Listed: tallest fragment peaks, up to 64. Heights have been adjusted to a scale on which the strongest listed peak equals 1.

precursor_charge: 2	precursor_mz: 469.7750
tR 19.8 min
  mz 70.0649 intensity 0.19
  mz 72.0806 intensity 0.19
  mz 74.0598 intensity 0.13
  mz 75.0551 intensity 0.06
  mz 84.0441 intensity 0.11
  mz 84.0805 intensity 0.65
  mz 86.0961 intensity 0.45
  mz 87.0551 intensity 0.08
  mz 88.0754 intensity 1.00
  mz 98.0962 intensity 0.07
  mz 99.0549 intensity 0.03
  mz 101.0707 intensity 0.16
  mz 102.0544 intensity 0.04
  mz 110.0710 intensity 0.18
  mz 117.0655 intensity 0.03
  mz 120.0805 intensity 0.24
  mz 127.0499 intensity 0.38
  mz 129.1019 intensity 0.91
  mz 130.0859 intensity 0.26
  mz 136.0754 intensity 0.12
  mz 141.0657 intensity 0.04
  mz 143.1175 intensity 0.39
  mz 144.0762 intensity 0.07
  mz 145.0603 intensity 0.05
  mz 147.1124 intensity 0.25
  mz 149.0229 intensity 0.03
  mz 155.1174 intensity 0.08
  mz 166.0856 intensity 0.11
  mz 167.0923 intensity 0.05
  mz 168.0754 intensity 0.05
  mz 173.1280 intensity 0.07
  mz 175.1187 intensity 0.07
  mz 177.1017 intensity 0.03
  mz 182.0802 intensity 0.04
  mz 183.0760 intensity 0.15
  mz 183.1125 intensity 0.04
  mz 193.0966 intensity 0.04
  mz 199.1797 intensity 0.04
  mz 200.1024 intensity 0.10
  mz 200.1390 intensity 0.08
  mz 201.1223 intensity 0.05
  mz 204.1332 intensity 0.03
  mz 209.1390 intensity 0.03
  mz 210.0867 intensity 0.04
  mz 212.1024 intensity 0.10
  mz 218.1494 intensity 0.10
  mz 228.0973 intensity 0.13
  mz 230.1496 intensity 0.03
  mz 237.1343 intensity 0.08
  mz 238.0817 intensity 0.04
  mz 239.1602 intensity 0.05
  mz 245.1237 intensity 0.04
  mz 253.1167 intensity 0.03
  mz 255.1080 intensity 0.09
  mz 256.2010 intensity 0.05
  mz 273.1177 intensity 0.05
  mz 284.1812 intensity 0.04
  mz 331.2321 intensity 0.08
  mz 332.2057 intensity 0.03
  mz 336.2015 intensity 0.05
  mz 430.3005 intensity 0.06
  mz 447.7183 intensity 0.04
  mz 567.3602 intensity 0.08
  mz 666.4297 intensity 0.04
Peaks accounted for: 147.1124 [y_1], 218.1494 [y_2], 331.2321 [y_3], 430.3005 [y_4], 567.3602 [y_5], 284.1812 [y_5++], 666.4297 [y_6], 273.1177 [b_2], 129.1019 [y_1-H2O], 130.0859 [y_1-NH3], 200.1390 [y_2-H2O], 201.1223 [y_2-NH3], 255.1080 [b_2-H2O], 144.0762 [a_1], 245.1237 [a_2], 336.2015 [VHV internal], 72.0806 [imm V], 74.0598 [imm T], 84.0805 [imm K-NH3], 86.0961 [imm L/I], 87.0551 [imm N], 110.0710 [imm H]
Putative peptide: (cam)-NTVHVLAK
Chance of being right: 70%

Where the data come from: Digested with trypsin. Precursor fragmentation: HCD.